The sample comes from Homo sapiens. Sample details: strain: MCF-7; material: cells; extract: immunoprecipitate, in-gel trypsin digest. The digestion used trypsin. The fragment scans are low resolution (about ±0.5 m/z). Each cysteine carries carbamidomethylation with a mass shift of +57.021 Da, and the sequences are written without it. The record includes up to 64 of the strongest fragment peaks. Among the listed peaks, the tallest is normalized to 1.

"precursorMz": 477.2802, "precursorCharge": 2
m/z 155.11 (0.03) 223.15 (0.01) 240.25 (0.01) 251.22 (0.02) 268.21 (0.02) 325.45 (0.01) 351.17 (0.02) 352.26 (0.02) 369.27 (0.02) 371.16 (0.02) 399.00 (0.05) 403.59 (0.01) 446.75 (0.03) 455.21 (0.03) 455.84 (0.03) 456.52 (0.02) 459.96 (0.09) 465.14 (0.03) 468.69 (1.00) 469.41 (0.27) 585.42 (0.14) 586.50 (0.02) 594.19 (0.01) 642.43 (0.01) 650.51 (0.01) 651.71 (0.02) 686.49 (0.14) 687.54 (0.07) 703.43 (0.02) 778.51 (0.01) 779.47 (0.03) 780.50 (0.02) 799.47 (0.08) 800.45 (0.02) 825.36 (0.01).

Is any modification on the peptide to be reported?
Yes. To be listed: an acetaldehyde adduct on the N-terminus.

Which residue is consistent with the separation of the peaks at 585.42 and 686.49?
They sit 101.07 apart, and that matches threonine (T) (residue mass 101.05).

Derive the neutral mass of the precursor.
With 1.00728 as the proton mass, (m/z − 1.00728) × 2 = 952.546 Da.

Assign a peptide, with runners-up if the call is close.
(+26.02)-KLTPQGQR
Match probability: 0.85

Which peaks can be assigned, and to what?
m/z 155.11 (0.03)[b1] 223.15 (0.01)[unassigned] 240.25 (0.01)[unassigned] 251.22 (0.02)[b2-NH3] 268.21 (0.02)[unassigned] 325.45 (0.01)[unassigned] 351.17 (0.02)[unassigned] 352.26 (0.02)[b3-NH3] 369.27 (0.02)[unassigned] 371.16 (0.02)[unassigned] 399.00 (0.05)[unassigned] 403.59 (0.01)[unassigned] 446.75 (0.03)[unassigned] 455.21 (0.03)[unassigned] 455.84 (0.03)[unassigned] 456.52 (0.02)[unassigned] 459.96 (0.09)[unassigned] 465.14 (0.03)[unassigned] 468.69 (1.00)[precursor-H2O²⁺] 469.41 (0.27)[unassigned] 585.42 (0.14)[y5] 586.50 (0.02)[y5 M+1] 594.19 (0.01)[unassigned] 642.43 (0.01)[unassigned] 650.51 (0.01)[unassigned] 651.71 (0.02)[unassigned] 686.49 (0.14)[y6] 687.54 (0.07)[y6 M+1] 703.43 (0.02)[unassigned] 778.51 (0.01)[unassigned] 779.47 (0.03)[b7] 780.50 (0.02)[unassigned] 799.47 (0.08)[y7] 800.45 (0.02)[y7 M+1] 825.36 (0.01)[unassigned].